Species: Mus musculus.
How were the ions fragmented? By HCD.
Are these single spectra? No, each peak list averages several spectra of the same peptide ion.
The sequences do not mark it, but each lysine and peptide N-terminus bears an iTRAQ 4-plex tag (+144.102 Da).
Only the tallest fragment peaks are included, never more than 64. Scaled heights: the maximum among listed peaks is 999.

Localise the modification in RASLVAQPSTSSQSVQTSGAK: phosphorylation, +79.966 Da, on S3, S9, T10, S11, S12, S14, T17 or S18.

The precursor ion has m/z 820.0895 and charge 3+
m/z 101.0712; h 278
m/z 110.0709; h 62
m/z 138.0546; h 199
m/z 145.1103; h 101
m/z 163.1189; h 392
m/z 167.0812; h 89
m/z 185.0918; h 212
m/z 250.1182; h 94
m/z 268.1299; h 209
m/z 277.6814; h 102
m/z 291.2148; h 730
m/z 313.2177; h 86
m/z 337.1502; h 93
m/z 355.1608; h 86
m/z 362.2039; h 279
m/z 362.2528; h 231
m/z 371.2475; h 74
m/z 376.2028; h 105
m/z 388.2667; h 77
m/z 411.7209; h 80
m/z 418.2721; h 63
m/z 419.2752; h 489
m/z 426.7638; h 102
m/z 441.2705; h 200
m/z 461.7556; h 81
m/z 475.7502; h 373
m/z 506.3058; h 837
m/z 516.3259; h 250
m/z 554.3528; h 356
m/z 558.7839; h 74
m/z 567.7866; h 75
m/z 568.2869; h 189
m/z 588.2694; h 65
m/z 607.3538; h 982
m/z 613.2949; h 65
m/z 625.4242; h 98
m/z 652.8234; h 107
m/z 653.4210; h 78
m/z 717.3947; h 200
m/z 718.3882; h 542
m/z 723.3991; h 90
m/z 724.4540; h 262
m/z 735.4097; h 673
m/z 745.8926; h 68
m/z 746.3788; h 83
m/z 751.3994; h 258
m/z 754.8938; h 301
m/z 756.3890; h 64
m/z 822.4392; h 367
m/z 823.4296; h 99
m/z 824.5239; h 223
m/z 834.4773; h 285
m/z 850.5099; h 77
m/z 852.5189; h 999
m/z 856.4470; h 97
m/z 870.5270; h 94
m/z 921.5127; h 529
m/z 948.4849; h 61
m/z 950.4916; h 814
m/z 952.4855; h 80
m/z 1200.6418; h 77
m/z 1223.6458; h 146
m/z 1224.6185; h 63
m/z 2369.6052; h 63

The peptide is RAS[Phospho]LVAQPSTSSQSVQTSGAK; the site is S3. A modification at S3 accounts for b(7)(2+) at 475.7502, b(6) at 822.4392 and b(7) at 950.4916, whereas one at S9 does not. Evidence: b(7)(2+) at 475.7502, b(6) at 822.4392 and b(7) at 950.4916. Fits S3. Does not fit T10. Take b(7)(2+) at 475.7502, b(6) at 822.4392 and b(7) at 950.4916: this evidence fits S3 and not S11.

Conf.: 0.99
Labelled peaks: 101.0712 is imm(Q); 145.1103 is whole tag; 167.0812 is internal PS-H2O; 185.0918 is internal PS; 277.6814 is b(4)-H3PO4(2+); 291.2148 is y(1); 362.2528 is y(2); 376.2028 is b(5)(2+); 411.7209 is b(6)(2+); 419.2752 is y(3); 426.7638 is b(7)-H3PO4(2+); 441.2705 is b(3)-H3PO4; 475.7502 is b(7)(2+); 506.3058 is y(4); 554.3528 is b(4)-H3PO4; 558.7839 is b(9)-H2O(2+); 567.7866 is b(9)(2+); 588.2694 is internal PSTSSQ; 607.3538 is y(5); 652.8234 is b(11)-H2O(2+); 653.4210 is b(5)-H3PO4; 717.3947 is y(6)-H2O; 718.3882 is y(6)-NH3; 723.3991 is a(5); 724.4540 is b(6)-H3PO4; 735.4097 is y(6); 746.3788 is y(14)-NH3(2+); 751.3994 is b(5); 754.8938 is y(14)(2+); 822.4392 is b(6); 823.4296 is b(6) 13C; 834.4773 is y(7); 852.5189 is b(7)-H3PO4; 921.5127 is y(8); 950.4916 is b(7); 1223.6458 is y(11)